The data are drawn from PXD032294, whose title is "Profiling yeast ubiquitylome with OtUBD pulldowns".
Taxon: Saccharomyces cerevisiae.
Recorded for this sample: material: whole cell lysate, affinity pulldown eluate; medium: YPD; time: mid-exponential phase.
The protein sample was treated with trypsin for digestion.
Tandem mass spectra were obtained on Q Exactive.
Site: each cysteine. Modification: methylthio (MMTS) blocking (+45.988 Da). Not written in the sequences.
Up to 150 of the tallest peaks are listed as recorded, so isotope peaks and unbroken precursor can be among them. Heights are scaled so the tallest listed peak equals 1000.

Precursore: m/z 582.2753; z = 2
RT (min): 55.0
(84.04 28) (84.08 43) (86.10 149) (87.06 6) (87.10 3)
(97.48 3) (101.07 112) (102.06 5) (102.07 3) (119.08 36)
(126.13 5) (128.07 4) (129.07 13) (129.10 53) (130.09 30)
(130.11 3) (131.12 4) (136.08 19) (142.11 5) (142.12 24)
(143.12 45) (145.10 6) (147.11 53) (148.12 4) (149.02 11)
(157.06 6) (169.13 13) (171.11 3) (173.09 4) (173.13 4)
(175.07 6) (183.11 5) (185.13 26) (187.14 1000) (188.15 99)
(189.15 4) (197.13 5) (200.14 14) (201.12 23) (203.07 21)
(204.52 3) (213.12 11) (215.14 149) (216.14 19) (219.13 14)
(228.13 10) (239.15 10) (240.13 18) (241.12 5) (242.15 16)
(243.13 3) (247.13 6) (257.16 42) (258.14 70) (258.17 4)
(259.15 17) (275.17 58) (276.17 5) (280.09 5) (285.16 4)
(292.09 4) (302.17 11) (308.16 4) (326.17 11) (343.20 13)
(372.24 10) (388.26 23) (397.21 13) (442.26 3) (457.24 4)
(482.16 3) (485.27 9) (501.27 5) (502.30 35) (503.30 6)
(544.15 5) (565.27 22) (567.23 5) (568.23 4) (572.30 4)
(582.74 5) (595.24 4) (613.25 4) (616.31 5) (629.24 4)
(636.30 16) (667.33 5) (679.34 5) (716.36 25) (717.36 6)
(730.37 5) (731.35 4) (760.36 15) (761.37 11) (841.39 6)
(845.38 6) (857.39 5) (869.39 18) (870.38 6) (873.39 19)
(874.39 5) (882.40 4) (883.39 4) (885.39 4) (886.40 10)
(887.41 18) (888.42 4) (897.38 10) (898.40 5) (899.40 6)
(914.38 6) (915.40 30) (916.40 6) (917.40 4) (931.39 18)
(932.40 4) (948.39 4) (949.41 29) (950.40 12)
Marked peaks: 147.11 [y1] | 397.21 [y3] | 949.41 [y8] | 215.14 [b2] | 302.17 [b3] | 129.10 [y1-H2O] | 130.09 [y1-NH3] | 931.39 [y8-H2O] | 197.13 [b2-H2O] | 187.14 [a2] | 173.13 [internal-LS-CO] | 183.11 [internal-LS-H2O] | 201.12 [internal-LS] | 240.13 [internal-LSG-H2O] | 258.14 [internal-LSG] | 84.08 [immonium K-NH3] | 86.10 [immonium L/I] | 87.06 [immonium N] | 136.08 [immonium Y] | 87.10 [immonium L/I isotope] | 130.11 [y1-H2O isotope] | 148.12 [y1 isotope] | 188.15 [a2 isotope] | 189.15 [a2 2nd isotope] | 216.14 [b2 isotope] | 259.15 [internal-LSG isotope] | 950.40 [y8 isotope]
Ranking:
- TLSGFM(ox)NYSK	0.90
Elemental formula: C51H78N12O17S; Theoretical neutral mass: 1162.5329 Da; Error: +2.7 ppm; Explained intensity: 64%; Bond coverage: 4 of 9; Residues whose order the peaks leave open: T1-L2, G4-N7, Y8-S9